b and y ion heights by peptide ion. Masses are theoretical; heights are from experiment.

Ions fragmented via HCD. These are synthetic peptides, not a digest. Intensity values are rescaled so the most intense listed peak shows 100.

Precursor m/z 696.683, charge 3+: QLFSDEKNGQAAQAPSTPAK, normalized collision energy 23
923.95[100] = y18 2+
600.34[76] = y6
671.37[47] = y7
799.43[41] = y8
242.15[35] = b2
850.42[35] = y17 2+
870.47[24] = y9
315.20[18] = y3
941.51[18] = y10
389.22[12] = b3
645.31[12] = b12 2+
709.34[12] = b13 2+
744.86[12] = b14 2+
749.39[12] = y15 2+
806.90[12] = y16 2+
300.67[6] = y6 2+
400.22[6] = y8 2+
435.74[6] = y9 2+
574.27[6] = b10 2+
609.79[6] = b11 2+

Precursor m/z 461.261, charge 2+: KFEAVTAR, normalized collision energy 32
793.42[100] = y7
646.35[83] = y6
517.31[39] = y5
175.12[19] = y1
446.27[12] = y4
347.20[8] = y3
575.32[8] = b5
276.17[7] = b2
246.16[2] = y2
405.21[2] = b3

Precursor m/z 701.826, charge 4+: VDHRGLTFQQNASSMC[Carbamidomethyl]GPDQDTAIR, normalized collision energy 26
771.38[100] = b14 2+
458.23[93] = y8 2+
915.45[80] = y8
684.34[73] = b12 2+
972.47[73] = y9
575.31[60] = y5
945.42[60] = b17 2+
818.40[53] = y7
460.29[47] = y4
703.37[47] = y6
727.86[47] = b13 2+
916.91[47] = b16 2+
486.74[40] = y9 2+
591.80[40] = b10 2+
648.83[40] = b11 2+
836.90[33] = b15 2+
175.12[27] = y1
566.76[27] = y10 2+
1132.51[27] = y10
359.24[20] = y3
527.78[20] = b9 2+
1115.49[20] = b20 2+
456.57[13] = b12 3+

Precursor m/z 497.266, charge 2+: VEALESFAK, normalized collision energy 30
765.41[100] = y7
229.12[59] = b2
894.46[38] = y8
147.11[24] = y1
581.29[22] = y5
694.38[22] = y6
300.16[16] = b3
452.25[16] = y4
218.15[8] = y2
365.22[6] = y3
347.69[2] = y6 2+

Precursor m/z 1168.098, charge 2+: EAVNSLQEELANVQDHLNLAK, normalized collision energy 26
1151.62[100] = y10
1222.65[87] = y11
1018.52[65] = y18 2+
1593.82[50] = y14
445.28[48] = y4
1464.78[45] = y13
938.51[41] = y8
1335.74[41] = y12
1721.88[40] = y15
695.42[37] = y6
1113.54[35] = b10
1037.57[32] = y9
1000.46[30] = b9
1397.69[29] = b13
810.45[27] = y7
218.15[24] = y2
501.23[24] = b5
558.36[24] = y5
1184.58[24] = b11
1068.06[23] = y19 2+
614.31[21] = b6
331.23[20] = y3
961.50[20] = y17 2+
871.42[16] = b8
1059.53[16] = b19 2+
300.16[15] = b3
917.99[15] = y16 2+
201.09[14] = b2

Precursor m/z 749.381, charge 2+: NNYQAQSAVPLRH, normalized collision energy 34
522.31[100] = y4
229.09[65] = b2
978.55[52] = y9
392.16[38] = b3
779.45[38] = y7
907.51[34] = y8
1106.61[28] = y10
621.38[17] = y5
692.42[17] = y6
156.08[13] = y1
1269.67[10] = y11
591.25[8] = b5
312.18[7] = y2
520.22[7] = b4
425.26[2] = y3
1342.69[2] = b12

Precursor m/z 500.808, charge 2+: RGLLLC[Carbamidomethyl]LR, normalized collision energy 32
844.51[100] = y7
175.12[97] = y1
553.38[83] = b5
713.41[66] = b6
826.50[35] = b7
440.30[32] = b4
674.40[28] = y5
561.32[25] = y4
787.49[20] = y6
288.20[14] = y2
448.23[14] = y3
277.19[7] = b5 2+
327.21[7] = b3
357.21[7] = b6 2+
214.13[4] = b2

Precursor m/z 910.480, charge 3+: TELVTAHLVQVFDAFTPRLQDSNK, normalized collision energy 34
231.10[100] = b2
344.18[62] = b3
1058.56[44] = y9
957.51[38] = y8
1276.66[25] = y11
348.19[22] = y3
865.48[22] = b8
1092.60[22] = b10
1391.69[22] = y12
147.11[21] = y1
964.55[20] = b9
752.39[19] = b7
1205.63[17] = y10
1538.76[17] = y13
638.84[16] = y11 2+
1191.67[16] = b11
1144.10[14] = y20 2+
261.16[13] = y2
1058.05[13] = y18 2+
932.98[10] = y16 2+
1193.63[10] = y21 2+
546.81[9] = b10 2+
989.52[9] = y17 2+
1637.83[9] = y14
443.25[8] = b4
819.42[8] = y14 2+
1765.89[8] = y15
883.45[7] = y15 2+
596.34[6] = b11 2+
615.33[6] = b6
1453.77[6] = b13
1864.96[6] = y16
696.35[5] = y12 2+
769.88[5] = y13 2+
1338.74[5] = b12
479.26[4] = y8 2+
603.32[4] = y10 2+
886.96[4] = b16 2+
463.21[3] = y4
529.78[3] = y9 2+
1524.81[3] = b14

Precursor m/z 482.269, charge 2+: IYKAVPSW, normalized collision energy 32
389.18[100] = y3
205.10[89] = y1
292.13[83] = y2
575.36[64] = b5
476.29[60] = b4
687.38[31] = y6
759.44[25] = b7
850.45[16] = y7
672.41[13] = b6
277.15[12] = b2
405.25[12] = b3
488.25[12] = y4

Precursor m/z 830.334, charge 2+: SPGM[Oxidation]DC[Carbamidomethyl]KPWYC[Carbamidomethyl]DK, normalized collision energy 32
868.37[100] = y6
422.17[52] = y3
1156.49[35] = y8
585.23[32] = y4
262.14[26] = y2
786.82[24] = y12 2+
996.46[20] = y7
1271.52[19] = y9
242.11[18] = b3
504.18[18] = b5
185.09[16] = b2
738.29[15] = y11 2+
147.11[14] = y1
709.78[12] = y10 2+
757.28[10] = b12 2+
389.15[9] = b4
771.31[9] = y5
1475.58[9] = y11

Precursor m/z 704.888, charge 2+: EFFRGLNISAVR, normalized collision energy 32
640.37[100] = y11 2+
829.49[81] = y8
175.12[80] = y1
1135.59[32] = b10
1234.66[31] = b11
432.26[26] = y4
659.38[26] = y6
580.29[17] = b4
277.12[16] = b2
864.44[15] = b7
545.34[11] = y5
772.47[11] = y7
977.52[11] = b8
489.26[10] = b8 2+
345.22[9] = y3
532.78[8] = b9 2+
1064.55[8] = b9
566.83[5] = y10 2+
493.30[3] = y9 2+

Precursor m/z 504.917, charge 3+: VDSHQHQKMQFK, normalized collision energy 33
707.34[100] = y11 2+
649.82[61] = y10 2+
294.18[27] = y2
215.10[25] = b2
606.31[24] = y9 2+
553.28[22] = y4
681.38[20] = y5
147.11[19] = y1
946.49[18] = y7
405.22[12] = y6 2+
809.43[10] = y6
422.24[8] = y3
473.75[8] = y7 2+
1074.55[8] = y8
537.78[7] = y8 2+
704.31[7] = b6
567.25[6] = b5
439.19[5] = b4
416.69[4] = b7 2+
610.29[4] = b10 2+
480.74[3] = b8 2+
832.37[3] = b7
341.19[2] = y5 2+
352.66[2] = b6 2+
546.26[2] = b9 2+
683.82[2] = b11 2+

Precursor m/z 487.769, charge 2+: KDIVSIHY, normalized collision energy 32
319.14[100] = y2
846.44[29] = y7
656.40[25] = b6
519.26[23] = y4
618.32[21] = y5
731.41[17] = y6
244.13[13] = b2
182.08[10] = y1
357.21[9] = b3
543.31[9] = b5
432.22[8] = y3
456.28[6] = b4
793.46[3] = b7

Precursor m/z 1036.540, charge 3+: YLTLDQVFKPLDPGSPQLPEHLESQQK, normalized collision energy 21
837.94[100] = b15 2+
1433.77[23] = b12
717.37[21] = y12 2+
1000.51[15] = y18 2+
1095.54[13] = y9
548.28[6] = y9 2+
1007.04[6] = b18 2+
1138.09[6] = y20 2+
833.44[4] = b7
1064.56[4] = y19 2+
1108.60[4] = b9
1309.68[4] = b23 2+
1674.87[4] = b15
490.26[2] = y4
895.44[2] = y16 2+
1309.17[2] = y23 2+